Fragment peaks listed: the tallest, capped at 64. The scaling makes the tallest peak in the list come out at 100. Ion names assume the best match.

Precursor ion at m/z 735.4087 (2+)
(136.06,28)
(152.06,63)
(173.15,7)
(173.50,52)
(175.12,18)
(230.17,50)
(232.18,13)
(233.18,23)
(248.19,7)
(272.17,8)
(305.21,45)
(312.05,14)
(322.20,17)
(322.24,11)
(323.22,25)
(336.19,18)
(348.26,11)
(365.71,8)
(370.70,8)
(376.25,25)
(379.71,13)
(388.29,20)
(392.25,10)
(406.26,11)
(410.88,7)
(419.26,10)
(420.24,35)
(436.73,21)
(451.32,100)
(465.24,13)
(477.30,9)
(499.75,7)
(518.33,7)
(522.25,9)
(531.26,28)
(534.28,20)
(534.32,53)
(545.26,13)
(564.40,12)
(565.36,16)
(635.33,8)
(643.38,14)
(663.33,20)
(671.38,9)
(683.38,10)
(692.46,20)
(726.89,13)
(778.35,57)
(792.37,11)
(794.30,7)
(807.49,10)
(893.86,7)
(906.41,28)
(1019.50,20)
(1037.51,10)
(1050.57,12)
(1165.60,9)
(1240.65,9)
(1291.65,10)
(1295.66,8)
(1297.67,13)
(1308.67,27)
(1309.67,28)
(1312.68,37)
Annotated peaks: 305.21 -> whole tag | 392.25 -> a1 | 420.24 -> b1 | 451.32 -> y1 | 534.28 -> b2 | 564.40 -> y2 | 635.33 -> a3 | 663.33 -> b3 | 692.46 -> y3 | 726.89 -> parent-NH3²⁺ | 778.35 -> b4 | 807.49 -> y4 | 906.41 -> b5 | 1019.50 -> b6 | 1050.57 -> y6
First choice: [+304.2071]-DNEDQLK[+304.2071] (prob. 99%)
PTMs: a TMTpro tag on the N-terminus and a TMTpro tag on K7; Molecular formula: C50[13C]14H106N12[15N]4O22; Theoretical neutral mass: 1468.8019 Da; Precursor error: +0.7 ppm; Intensity explained: 33%; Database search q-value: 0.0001; Stretches of unproven order: none

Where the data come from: The sample derives from Rattus norvegicus. Experimental condition: material: whole brain. The digesting enzyme was trypsin. Spectra from Orbitrap Fusion, fragmentation method HCD.